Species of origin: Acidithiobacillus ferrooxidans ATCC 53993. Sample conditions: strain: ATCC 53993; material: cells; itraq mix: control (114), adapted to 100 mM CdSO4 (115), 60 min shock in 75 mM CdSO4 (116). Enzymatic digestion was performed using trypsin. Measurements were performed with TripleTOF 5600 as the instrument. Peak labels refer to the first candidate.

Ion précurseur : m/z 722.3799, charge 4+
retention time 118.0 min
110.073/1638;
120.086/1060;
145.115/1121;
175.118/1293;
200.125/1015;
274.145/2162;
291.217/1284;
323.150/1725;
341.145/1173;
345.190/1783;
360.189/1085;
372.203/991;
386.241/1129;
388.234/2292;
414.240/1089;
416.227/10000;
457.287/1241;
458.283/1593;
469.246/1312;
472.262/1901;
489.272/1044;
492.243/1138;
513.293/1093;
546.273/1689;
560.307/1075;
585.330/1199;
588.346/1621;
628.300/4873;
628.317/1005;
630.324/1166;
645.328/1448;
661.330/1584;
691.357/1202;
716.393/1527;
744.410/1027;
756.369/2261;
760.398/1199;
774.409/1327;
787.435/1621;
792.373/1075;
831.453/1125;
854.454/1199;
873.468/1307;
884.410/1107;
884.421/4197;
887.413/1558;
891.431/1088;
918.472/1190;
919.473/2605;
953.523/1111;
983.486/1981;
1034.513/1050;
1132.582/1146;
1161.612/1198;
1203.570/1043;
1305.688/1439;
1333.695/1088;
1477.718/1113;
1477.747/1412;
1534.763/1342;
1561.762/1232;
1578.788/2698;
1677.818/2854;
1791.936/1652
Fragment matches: 175.118 (y1), 274.145 (b1), 341.145 (int. PDQ), 345.190 (b2), 388.234 (a3), 416.227 (b3), 588.346 (y5), 628.300 (b5), 716.393 (y6), 756.369 (b6), 787.435 (y7), 884.421 (b7), 918.472 (y8), 983.486 (b8), 1305.688 (y10), 1477.747 (y12), 1561.762 (y13-NH3), 1578.788 (y13)
Suggested sequence: [iTRAQ4plex]-EAAPDQQVLIVTGDK[iTRAQ4plex]DMAQLVNSR [0.99]
Formula: C117[13C]6H208N34[15N]2O41S
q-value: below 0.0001
Taxon: Acidithiobacillus ferrooxidans
Neutral mass: 2885.490 Da